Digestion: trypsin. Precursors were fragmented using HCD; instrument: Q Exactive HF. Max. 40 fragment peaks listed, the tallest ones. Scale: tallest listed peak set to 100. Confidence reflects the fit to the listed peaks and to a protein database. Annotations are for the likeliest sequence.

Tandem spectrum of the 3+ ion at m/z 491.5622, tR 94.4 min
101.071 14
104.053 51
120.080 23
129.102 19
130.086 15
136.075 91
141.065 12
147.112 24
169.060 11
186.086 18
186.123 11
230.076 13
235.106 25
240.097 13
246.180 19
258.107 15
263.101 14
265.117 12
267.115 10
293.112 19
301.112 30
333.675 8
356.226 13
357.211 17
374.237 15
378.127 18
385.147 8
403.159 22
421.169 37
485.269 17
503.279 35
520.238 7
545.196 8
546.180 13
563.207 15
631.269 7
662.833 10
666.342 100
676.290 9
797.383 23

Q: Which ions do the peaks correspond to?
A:
ion	m/z
y1+ +K	147.11
y2+ +V	246.18
y3+ +Q	374.24
y4+ +E	503.28
y5+ +Y	666.34
y5++	333.68
y6+ +M	797.38
b2+ +AN	186.09
b3+ +D	301.11
b5+ +FD	563.21
b6+ +L	676.29
y1-H2O+	129.10
y1-NH3+	130.09
y3-H2O+	356.23
y3-NH3+	357.21
y4-H2O+	485.27
b2-NH3+	169.06
b5-H2O+	545.20
b5-NH3+	546.18
int. ND	230.08
int. DF-CO	235.11
int. EQ-H2O	240.10
int. EQ	258.11
int. DF	263.10
int. YE-CO	265.12
int. YE	293.11
int. DFD	378.13
int. YEQ-H2O	403.16
int. YEQ	421.17
int. YEQV	520.24
imm Q	101.07
imm M	104.05
imm F	120.08
imm Y	136.08

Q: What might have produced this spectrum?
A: ANDFDLMYEQVK (very strong)

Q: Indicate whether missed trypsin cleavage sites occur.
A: Zero missed sites.

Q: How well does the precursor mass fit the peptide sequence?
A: Taking 491.5624 as the calculated m/z, the error equals -0.4 ppm.